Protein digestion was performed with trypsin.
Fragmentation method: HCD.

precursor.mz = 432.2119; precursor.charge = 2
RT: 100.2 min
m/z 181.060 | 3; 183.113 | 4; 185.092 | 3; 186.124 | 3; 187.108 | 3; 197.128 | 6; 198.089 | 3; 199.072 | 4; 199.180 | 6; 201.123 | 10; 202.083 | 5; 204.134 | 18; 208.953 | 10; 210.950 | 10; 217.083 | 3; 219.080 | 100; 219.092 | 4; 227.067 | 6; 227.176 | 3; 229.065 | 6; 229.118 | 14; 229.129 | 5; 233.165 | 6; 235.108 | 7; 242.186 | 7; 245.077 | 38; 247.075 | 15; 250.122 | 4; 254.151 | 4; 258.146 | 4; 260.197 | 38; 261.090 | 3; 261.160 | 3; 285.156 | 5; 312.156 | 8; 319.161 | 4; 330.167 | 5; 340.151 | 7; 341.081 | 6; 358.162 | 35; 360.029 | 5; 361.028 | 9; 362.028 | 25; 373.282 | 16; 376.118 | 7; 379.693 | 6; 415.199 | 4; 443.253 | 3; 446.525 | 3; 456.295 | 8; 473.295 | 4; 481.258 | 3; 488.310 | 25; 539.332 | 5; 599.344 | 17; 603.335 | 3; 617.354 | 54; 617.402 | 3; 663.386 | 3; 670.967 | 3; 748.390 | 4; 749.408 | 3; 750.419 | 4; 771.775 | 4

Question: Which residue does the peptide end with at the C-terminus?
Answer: Lysine [K].

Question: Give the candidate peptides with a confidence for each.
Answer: DMEDLLK
Est. probability: 99%

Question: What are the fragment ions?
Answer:
199.180  internal LL-28
201.123  internal DL-28
217.083  internal ED-28
219.080  a2
227.067  internal ED-18
227.176  internal LL
229.065  b2-18
229.118  internal DL
242.186  y2-18
245.077  internal ED
247.075  b2
260.197  y2
261.090  internal ME
340.151  internal EDL-18
358.162  internal EDL
373.282  y3
376.118  b3
488.310  y4
599.344  y5-18
617.354  y5
748.390  y6

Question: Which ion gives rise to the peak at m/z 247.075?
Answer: The ion at m/z 247.075 is b2, corresponding to the first 2 residues (DM), charge 1+.

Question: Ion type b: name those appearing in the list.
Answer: b2 and b3.

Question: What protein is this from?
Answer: Hydroxylamine reductase (hcp, Q8KBT4), residues 236 to 242.